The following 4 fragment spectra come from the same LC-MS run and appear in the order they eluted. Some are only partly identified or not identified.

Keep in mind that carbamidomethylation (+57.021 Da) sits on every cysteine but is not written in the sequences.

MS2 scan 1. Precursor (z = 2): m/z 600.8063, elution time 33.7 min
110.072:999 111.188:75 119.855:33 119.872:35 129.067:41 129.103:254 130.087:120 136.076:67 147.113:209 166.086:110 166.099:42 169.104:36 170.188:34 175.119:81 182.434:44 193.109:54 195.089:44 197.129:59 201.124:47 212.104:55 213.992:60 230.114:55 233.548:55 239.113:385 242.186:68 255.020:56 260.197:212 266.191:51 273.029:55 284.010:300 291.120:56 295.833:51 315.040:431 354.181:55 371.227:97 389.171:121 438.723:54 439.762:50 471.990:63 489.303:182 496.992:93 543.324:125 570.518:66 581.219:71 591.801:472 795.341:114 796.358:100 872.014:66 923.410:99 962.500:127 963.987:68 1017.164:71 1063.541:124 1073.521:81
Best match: HTNMN[Deamidated]LTQLK, probability 0.55; alternatively HTN[Deamidated]MNLTQLK, probability 0.40
Taxon: Homo sapiens
What each peak is (best match):
110.072	H immonium
129.103	y1-H2O
130.087	y1-NH3
147.113	y1
212.104	int. TQ-H2O
230.114	int. TQ
239.113	b2
242.186	y2-H2O
260.197	y2
371.227	y3-NH3
489.303	y4
581.219	b5-H2O
591.801	precursor-H2O^2+
795.341	b7-H2O
923.410	b8-H2O
962.500	y8
1063.541	y9

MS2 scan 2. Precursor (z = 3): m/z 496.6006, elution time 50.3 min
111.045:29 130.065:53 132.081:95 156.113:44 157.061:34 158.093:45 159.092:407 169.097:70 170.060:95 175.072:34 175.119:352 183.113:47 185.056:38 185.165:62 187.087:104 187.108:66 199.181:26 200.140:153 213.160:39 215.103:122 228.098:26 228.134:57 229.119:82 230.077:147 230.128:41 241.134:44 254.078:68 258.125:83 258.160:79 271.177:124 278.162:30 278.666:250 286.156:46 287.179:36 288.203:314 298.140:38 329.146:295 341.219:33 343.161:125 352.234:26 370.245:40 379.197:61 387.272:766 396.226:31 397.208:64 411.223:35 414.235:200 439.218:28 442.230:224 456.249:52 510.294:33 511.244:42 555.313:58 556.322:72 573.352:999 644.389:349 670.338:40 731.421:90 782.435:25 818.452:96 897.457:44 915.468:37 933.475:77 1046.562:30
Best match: VDNIIN[Deamidated]SSAWVIR, probability 0.99
Formula: C66H106N18O21
Taxon: Homo sapiens
What each peak is:
157.061	int. SS-H2O
158.093	y1-NH3
159.092	W immonium
175.072	int. SS
175.119	y1
185.165	int. VI-CO
187.108	a2
200.140	int. NI-CO
213.160	int. VI
215.103	b2
228.134	int. NI
229.119	int. IN[Deamidated]
230.077	int. DN
230.128	int. AW-CO
258.125	int. AW
258.160	int. WV-CO
271.177	y2-NH3
278.666	y4-NH3^2+
286.156	int. WV
287.179	y4^2+
288.203	y2
329.146	b3
341.219	int. NII
343.161	int. DNI
370.245	y3-NH3
387.272	y3
414.235	a4
442.230	b4
456.249	int. DNII
555.313	b5
556.322	y4-NH3
573.352	y4
644.389	y5
670.338	b6
731.421	y6
818.452	y7
915.468	y8-H2O
933.475	y8
1046.562	y9

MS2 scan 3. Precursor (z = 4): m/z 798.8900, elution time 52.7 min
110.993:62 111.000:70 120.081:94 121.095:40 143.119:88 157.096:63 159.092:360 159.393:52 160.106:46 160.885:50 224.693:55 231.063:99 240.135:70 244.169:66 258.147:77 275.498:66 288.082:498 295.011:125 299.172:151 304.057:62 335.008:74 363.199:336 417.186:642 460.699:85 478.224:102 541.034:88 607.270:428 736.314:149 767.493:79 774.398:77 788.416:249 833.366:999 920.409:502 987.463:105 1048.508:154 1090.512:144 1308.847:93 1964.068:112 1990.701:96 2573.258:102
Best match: NALEFIKSQSRSYDYWLGLSPEEDSTR selected as M+1, probability 0.90
Formula: C141H211N37O48
Taxon: Homo sapiens
What each peak is:
120.081	F immonium
159.092	W immonium
240.135	int. GLS-H2O
258.147	int. GLS
299.172	b3
363.199	y3
417.186	y7^2+
460.699	y8^2+
478.224	y4
607.270	y5
736.314	y6
833.366	y7
920.409	y8
1090.512	y10

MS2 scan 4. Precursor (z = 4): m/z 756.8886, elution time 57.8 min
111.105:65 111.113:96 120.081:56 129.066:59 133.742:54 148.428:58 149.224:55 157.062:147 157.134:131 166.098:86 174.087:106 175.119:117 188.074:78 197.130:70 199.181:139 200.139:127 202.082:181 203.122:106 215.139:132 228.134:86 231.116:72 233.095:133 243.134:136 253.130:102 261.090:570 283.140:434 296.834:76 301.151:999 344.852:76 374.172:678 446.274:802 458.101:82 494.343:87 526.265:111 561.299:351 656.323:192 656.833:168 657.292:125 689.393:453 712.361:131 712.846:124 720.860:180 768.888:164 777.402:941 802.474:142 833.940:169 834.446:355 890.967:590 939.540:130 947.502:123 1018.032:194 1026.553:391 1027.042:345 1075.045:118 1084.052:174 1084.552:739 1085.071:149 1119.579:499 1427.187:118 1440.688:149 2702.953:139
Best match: NSVMELIAN[Deamidated]GTLNILEEENHIKDALSR, probability 0.99
Formula: C128H214N36O46S
Taxon: Homo sapiens
What each peak is:
174.087	a2
175.119	y1
197.130	int. TL-H2O
200.139	int. LN-CO
202.082	b2
203.122	int. VM-CO
215.139	int. TL
228.134	int. LN
231.116	int. VM
233.095	int. ME-CO
243.134	int. EL
261.090	int. ME
283.140	b3-H2O
301.151	b3
374.172	int. MEL
446.274	y4
561.299	y5
657.292	b6-NH3
689.393	y6
720.860	y12^2+
768.888	y13-NH3^2+
777.402	y13^2+
802.474	y7
833.940	y14^2+
890.967	y15^2+
939.540	y8
947.502	y16^2+
1018.032	y18-NH3^2+
1026.553	y18^2+
1075.045	y19-H2O^2+
1084.052	y19^2+
1119.579	y20^2+
1440.688	y12

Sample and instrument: The sample was sourced from Homo sapiens. Cleaved with trypsin. Fragmented using HCD.